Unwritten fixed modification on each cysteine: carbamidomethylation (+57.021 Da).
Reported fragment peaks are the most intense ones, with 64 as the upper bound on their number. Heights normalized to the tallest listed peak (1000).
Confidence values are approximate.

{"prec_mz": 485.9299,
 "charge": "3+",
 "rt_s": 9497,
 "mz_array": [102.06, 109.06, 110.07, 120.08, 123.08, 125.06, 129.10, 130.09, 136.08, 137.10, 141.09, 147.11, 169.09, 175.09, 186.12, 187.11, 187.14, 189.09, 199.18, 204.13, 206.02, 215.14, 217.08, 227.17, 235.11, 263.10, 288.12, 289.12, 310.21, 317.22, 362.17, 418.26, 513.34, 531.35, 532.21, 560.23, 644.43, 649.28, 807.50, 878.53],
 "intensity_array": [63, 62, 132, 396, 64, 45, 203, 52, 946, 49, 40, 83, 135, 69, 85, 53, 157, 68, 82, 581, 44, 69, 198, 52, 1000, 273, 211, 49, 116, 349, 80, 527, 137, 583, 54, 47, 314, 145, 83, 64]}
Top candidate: DFVSEAYLITLGK
Confidence in the match: 50%
Lower-ranked matches: DFVSEAYLLTLGK (prob. 50%)
I/L variants: identical fragment masses.
Precursor neutral mass: 1454.768 Da
Labelled peaks (first sequence): 235.11: a2, 136.08: Y immonium, 531.35: y5, 204.13: y2, 418.26: y4, 120.08: F immonium, 317.22: y3, 644.43: y6, 263.10: b2, 288.12: int. SEA, 129.10: y1-H2O, 217.08: int. SE, 187.14: int. IT-CO, 649.28: b6, 513.34: y5-H2O, 186.12: y2-H2O, 147.11: y1, 807.50: y7, 199.18: int. LI-CO, 362.17: b3, 215.14: int. IT, 189.09: int. SE-CO, 878.53: y8, 102.06: E immonium, 187.11: y2-NH3, 130.09: y1-NH3, 227.17: int. LI, 560.23: b5-H2O

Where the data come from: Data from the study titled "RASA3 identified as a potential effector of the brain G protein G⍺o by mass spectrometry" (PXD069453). Taxonomy: Mus musculus. The sample: material: whole brain lysate immunoprecipitate; treatment: anti-Gαo IP, GTPγS; dose: 100 µM nucleotide; extract: gel plug in-gel tryptic digest. The digest was prepared with trypsin. The experiment used Q Exactive Plus as its mass spectrometer.